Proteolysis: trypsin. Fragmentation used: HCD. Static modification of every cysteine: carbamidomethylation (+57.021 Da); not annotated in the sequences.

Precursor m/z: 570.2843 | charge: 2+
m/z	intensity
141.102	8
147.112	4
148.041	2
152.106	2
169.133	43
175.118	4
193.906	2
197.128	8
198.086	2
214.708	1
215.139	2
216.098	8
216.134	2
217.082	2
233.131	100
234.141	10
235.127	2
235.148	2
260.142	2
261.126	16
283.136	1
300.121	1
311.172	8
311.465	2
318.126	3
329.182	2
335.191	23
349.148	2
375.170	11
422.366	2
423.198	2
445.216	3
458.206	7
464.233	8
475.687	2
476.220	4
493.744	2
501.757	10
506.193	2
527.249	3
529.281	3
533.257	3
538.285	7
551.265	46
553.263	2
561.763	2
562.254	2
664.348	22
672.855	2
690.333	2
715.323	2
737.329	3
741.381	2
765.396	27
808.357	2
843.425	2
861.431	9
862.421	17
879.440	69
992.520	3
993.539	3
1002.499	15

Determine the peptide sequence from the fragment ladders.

Taking the precursor at m/z 570.2843 with its charge of 2+, we get a neutral mass of 1138.554 Da.

Here is the y series, read from the C-terminus and starting from water plus a proton (19.018):
y1 147.112: +128.094 = K
y2 234.141: +87.029 = S
y3 335.191: +101.050 = T
y4 464.233: +129.042 = E
y5 551.265: +87.032 = S
y6 664.348: +113.083 = L/I
y7 765.396: +101.048 = T
y8 879.440: +114.044 = N
y9 992.520: +113.080 = L/I
Subtract the last y ion from the whole peptide (MH+): 147.04 = M(+15.99)

Start at 1.007 (a proton) and follow the b series from the N-terminus:
b2 261.126: +260.119 = a gap (could be L/I + M(+15.99), or P + Y, in either order)
b3 375.170: +114.044 = N
b4 476.220: +101.050 = T

For the matched peptide, M[Oxidation]INTISETSK, the calculated mass is 1138.554 Da. The masses do not tell L from I, so that choice is not read from the ladders.

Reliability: confident
Ions assigned: y1 147.112, y2 234.141, y3 335.191, y4 464.233, y5 551.265, y6 664.348, y7 765.396, y8 879.440, y9 992.520, b2 261.126, b3 375.170, b4 476.220, y2-H2O 216.134, y5-H2O 533.257, y8-H2O 861.431, b2-CH4SO 197.128, b3-CH4SO 311.172, b4-H2O 458.206, a2 233.131, parent-CH4SO 2+ 538.285, parent-NH3 2+ 561.763, int NT-H2O 198.086, int TI 215.139, int NT 216.098, int SE 217.082, int SET 318.126, int INT 329.182